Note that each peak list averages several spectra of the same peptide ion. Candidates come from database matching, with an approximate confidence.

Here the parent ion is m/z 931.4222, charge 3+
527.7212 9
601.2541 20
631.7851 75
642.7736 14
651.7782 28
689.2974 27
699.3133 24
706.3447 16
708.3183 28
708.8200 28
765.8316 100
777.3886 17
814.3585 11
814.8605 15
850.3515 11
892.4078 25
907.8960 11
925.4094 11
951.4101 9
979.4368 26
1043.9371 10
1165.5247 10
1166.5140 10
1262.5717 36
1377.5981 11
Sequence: DFHGQQHGFFTIDPWSDASAELMR
Estimated confidence: probable, 90%
Close rivals: none found
Mods: none | Formula: C125H174N34O38S | Monoisotopic mass: 2791.2449 Da | Bond coverage: 11 of 23 | Stretches of unproven order: D1-H7, G8-F9, S19-R24
Marked peaks: {"527.7212": "b9^2", "601.2541": "b10^2", "631.7851": "y11^2", "642.7736": "b11-18^2", "651.7782": "b11^2", "689.2974": "y12^2", "699.3133": "b12-18^2", "706.3447": "y6", "708.3183": "b12^2", "708.8200": "b12^2 M+1", "765.8316": "b13^2", "777.3886": "y7", "814.3585": "b14^2", "814.8605": "b14^2 M+1", "850.3515": "b7", "892.4078": "y8", "925.4094": "precursor-18^3", "979.4368": "y9", "1043.9371": "b18^2", "1165.5247": "y10", "1166.5140": "y10 M+1", "1262.5717": "y11", "1377.5981": "y12"}

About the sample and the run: The biological source of the sample is Zea mays. Fragmented using CID.